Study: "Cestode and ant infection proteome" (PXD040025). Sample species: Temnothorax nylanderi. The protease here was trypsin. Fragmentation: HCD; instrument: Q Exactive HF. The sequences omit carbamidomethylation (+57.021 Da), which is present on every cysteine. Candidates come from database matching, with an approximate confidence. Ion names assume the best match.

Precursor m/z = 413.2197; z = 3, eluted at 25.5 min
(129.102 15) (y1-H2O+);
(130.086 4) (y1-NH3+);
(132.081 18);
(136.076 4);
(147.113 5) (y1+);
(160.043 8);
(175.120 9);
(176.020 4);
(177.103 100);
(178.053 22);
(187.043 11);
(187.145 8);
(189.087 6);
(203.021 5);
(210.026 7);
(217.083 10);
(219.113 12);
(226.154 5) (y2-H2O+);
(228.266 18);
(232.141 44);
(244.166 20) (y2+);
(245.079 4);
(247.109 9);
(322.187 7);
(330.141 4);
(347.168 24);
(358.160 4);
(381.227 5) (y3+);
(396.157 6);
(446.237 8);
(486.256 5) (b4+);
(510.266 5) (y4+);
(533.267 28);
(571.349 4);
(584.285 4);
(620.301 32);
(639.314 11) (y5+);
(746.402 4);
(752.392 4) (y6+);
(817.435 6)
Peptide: KLDELEEHPK
Probability correct: 0.90
Chemical formula: C54H88N14O19
Theoretical neutral mass: 1236.6350 Da
Precursor error: +1.8 ppm
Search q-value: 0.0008
Precursor neutral mass: 1236.637 Da